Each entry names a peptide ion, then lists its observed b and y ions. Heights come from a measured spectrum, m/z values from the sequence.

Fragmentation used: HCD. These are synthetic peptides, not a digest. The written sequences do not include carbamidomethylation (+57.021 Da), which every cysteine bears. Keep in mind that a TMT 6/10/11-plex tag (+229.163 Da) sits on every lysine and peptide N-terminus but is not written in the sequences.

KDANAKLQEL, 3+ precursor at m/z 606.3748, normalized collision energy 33
132.102	39	y1
294.218	66	b1(2+)
351.731	999	b2(2+)
387.250	131	b3(2+)
389.203	26	y3
430.276	53	y5(2+)
444.271	171	b4(2+)
465.795	66	y6(2+)
479.790	105	b5(2+)
658.419	171	b6(2+)
702.455	39	b2
714.961	105	b7(2+)
778.990	66	b8(2+)
843.511	26	b9(2+)
859.545	53	y5
887.535	13	b4
930.582	39	y6
958.572	13	b5
1044.625	39	y7
1115.662	145	y8
1230.689	13	y9

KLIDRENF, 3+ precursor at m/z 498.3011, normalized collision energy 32
166.086	180	y1
280.129	70	y2
294.218	330	b1(2+)
350.760	250	b2(2+)
407.302	420	b3(2+)
464.815	999	b4(2+)
565.273	350	y4
680.300	130	y5
793.384	150	y6
906.468	150	y7

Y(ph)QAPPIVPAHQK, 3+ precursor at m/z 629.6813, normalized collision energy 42
321.200	230	y3(2+)
356.719	50	y4(2+)
376.276	290	y1
405.245	110	y5(2+)
454.779	20	y6(2+)
473.200	70	b1
504.334	340	y2
601.258	270	b2
641.393	140	y3
672.296	999	b3
712.430	70	y4
769.348	120	b4
809.483	270	y5
908.552	30	y6
979.485	80	b6
1078.554	20	b7

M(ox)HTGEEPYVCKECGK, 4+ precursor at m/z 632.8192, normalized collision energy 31
257.636	30	b2(2+)
297.168	10	y3(2+)
308.160	70	b3(2+)
336.670	50	b4(2+)
376.276	30	y1
377.206	20	b1
401.192	210	b5(2+)
413.891	10	y6(3+)
433.297	100	y2
446.914	30	y7(3+)
465.713	390	b6(2+)
514.239	180	b7(2+)
533.619	430	y9(3+)
540.318	110	y5(2+)
576.634	10	y10(3+)
593.328	100	y3
595.771	90	b8(2+)
615.312	40	b3
620.333	519	y6(2+)
645.305	30	b9(2+)
669.867	400	y7(2+)
672.334	30	b4
722.370	70	y4
751.399	260	y8(2+)
799.925	999	y9(2+)
801.376	70	b5
864.447	90	y10(2+)
928.968	40	y11(2+)
930.419	200	b6
957.479	100	y12(2+)
1008.003	10	y13(2+)